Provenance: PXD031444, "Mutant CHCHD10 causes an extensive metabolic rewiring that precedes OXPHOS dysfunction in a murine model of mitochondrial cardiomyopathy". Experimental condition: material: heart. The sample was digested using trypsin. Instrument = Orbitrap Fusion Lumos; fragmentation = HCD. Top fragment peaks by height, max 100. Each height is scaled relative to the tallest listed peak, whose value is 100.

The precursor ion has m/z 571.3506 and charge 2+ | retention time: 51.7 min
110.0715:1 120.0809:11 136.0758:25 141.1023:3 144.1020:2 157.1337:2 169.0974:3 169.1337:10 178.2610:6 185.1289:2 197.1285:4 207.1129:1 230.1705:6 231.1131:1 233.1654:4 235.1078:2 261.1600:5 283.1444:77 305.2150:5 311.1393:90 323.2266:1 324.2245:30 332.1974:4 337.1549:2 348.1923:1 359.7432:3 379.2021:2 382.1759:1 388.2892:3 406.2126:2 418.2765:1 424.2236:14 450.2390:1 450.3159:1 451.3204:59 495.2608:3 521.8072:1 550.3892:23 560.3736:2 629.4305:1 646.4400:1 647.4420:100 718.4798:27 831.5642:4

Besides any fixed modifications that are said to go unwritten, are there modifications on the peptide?
Yes, a TMTpro tag on K7.

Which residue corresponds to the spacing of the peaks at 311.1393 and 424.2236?
Delta = 113.0843; match: leucine or isoleucine (L/I) (residue mass 113.0841).

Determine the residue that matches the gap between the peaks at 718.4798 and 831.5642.
A residue mass of 113.0841, that of leucine or isoleucine (L/I), matches the observed gap of 113.0844.

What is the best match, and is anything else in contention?
YFIAPVK[TMTpro]
ID confidence: 98%

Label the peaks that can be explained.
  120.0809 imm(F)
  136.0758 imm(Y)
  141.1023 internal-AP-28
  157.1337 internal-IA-28
  169.0974 internal-AP
  169.1337 internal-PV-28
  185.1289 internal-IA
  197.1285 internal-PV
  233.1654 internal-FI-28
  261.1600 internal-FI
  283.1444 a2
  305.2150 whole tag
  311.1393 b2
  332.1974 internal-FIA
  359.7432 y4^2
  406.2126 b3-18
  424.2236 b3
  451.3204 y1
  495.2608 b4
  550.3892 y2
  629.4305 y3-18
  647.4420 y3
  718.4798 y4
  831.5642 y5

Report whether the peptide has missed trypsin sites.
None.

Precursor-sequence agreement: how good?
Error -0.1 ppm vs. calculated m/z 571.3507.